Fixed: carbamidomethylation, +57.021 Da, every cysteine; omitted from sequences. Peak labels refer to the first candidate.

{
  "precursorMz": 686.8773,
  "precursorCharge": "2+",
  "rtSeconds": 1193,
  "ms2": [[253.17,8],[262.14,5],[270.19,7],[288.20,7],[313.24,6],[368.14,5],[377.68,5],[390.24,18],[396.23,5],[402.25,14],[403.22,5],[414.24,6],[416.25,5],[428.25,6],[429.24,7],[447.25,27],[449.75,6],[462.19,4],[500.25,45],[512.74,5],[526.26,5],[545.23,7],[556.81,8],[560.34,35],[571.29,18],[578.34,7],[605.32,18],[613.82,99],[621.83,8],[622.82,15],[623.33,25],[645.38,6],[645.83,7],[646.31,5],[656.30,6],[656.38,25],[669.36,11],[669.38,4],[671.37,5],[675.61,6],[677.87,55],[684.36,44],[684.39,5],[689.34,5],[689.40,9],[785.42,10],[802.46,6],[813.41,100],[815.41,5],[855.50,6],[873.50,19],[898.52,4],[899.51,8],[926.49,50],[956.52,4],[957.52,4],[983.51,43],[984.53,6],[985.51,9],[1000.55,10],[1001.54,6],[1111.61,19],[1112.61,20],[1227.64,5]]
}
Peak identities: {"262.14": "y2", "390.24": "y3", "447.25": "y4", "560.34": "y5", "802.46": "y7", "873.50": "y8", "270.19": "b2", "500.25": "b4", "571.29": "b5", "684.36": "b6", "813.41": "b7", "926.49": "b8", "983.51": "b9", "1111.61": "b10", "613.82": "b11^2", "429.24": "y4-H2O", "671.37": "y6-H2O", "855.50": "y8-H2O", "428.25": "y8-H2O^2", "621.83": "y11-NH3^2", "253.17": "b2-NH3", "605.32": "b11-NH3^2", "656.38": "a6", "785.42": "a7", "677.87": "parent-H2O^2", "414.24": "internal LGKD", "1112.61": "b10 iso1"}
Best candidate: LRDDAIELGKDK [99%]
Chemical formula: C58H101N17O21
Theoretical neutral mass: 1371.7358 Da
Share of listed intensity explained: 73%
Order not fixed by the main ion series: L1-R2

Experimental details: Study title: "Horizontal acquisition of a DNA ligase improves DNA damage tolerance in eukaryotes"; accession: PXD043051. Material from Adineta vaga was analysed. Conditions of this sample: material: whole animal soluble protein extract. Digestion enzyme: trypsin. Acquired on timsTOF Pro.